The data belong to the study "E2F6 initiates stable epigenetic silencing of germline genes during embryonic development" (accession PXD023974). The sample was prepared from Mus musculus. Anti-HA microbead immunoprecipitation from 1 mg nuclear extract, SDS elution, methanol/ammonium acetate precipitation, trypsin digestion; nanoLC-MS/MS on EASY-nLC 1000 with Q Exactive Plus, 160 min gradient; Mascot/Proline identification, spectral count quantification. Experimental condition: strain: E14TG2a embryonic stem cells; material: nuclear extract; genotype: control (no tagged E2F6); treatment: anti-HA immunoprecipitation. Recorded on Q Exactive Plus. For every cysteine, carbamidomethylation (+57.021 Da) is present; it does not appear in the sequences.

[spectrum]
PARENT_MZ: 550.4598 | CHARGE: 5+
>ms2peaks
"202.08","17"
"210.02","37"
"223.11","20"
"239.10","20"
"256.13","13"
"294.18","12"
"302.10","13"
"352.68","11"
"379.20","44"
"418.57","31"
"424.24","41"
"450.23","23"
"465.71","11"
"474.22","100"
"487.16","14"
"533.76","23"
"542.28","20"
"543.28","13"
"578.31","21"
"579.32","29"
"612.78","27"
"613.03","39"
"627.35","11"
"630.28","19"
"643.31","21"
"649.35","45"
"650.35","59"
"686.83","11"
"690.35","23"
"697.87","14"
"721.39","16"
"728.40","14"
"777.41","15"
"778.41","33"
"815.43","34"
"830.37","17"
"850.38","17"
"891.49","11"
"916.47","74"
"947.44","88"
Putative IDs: unidentified